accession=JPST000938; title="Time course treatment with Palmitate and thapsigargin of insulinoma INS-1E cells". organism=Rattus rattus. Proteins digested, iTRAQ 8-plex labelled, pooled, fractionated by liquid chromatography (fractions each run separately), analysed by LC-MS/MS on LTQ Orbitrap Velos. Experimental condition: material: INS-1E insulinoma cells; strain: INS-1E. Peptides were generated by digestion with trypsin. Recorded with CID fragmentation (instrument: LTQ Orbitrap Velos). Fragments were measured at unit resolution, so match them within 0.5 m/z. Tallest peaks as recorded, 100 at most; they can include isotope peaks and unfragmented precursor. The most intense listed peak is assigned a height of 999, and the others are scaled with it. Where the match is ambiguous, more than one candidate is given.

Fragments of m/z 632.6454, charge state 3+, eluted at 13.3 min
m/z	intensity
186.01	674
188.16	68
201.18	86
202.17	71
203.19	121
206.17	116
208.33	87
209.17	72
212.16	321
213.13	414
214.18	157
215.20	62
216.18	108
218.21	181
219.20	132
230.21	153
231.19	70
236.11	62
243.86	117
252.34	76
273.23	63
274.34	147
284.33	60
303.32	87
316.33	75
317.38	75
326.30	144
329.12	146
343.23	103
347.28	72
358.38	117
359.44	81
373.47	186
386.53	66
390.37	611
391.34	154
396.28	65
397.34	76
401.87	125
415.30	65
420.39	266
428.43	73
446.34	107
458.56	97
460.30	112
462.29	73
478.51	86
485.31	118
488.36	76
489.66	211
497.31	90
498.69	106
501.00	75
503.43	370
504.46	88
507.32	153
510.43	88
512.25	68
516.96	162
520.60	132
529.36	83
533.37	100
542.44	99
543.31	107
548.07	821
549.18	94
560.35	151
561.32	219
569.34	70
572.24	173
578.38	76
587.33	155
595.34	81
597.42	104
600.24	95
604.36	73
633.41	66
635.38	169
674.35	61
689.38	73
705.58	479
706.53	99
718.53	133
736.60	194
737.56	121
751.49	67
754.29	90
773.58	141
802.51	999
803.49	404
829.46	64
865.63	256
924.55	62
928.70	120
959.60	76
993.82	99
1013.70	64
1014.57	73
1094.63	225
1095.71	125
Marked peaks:
- 252.34: y4^2+
- 303.32: y2
- 390.37: y3
- 391.34: y3 isotope
- 401.87: y7^2+
- 420.39: b1
- 503.43: y4
- 504.46: y4 isotope
- 548.07: b7^2+
- 635.38: b3
- 705.58: y6
- 706.53: y6 isotope
- 718.53: b4-H2O
- 736.60: b4
- 737.56: b4 isotope
- 754.29: b11^2+
- 802.51: y7
- 803.49: y7 isotope
- 865.63: b5
- 1094.63: b7
- 1095.71: b7 isotope
Suggested sequence: [iTRAQ8plex]-DQSTEQTPSDLSQR
Confidence: near certain, 99%
Modified residues: an iTRAQ 8-plex tag on the N-terminus | Chemical formula: C69[13C]7H126N23[15N]O32 | Precursor error: -1.7 ppm | Matched intensity: 39% | Bond coverage: 9 of 13 | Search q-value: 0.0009 | Precursor neutral mass: 1894.914 Da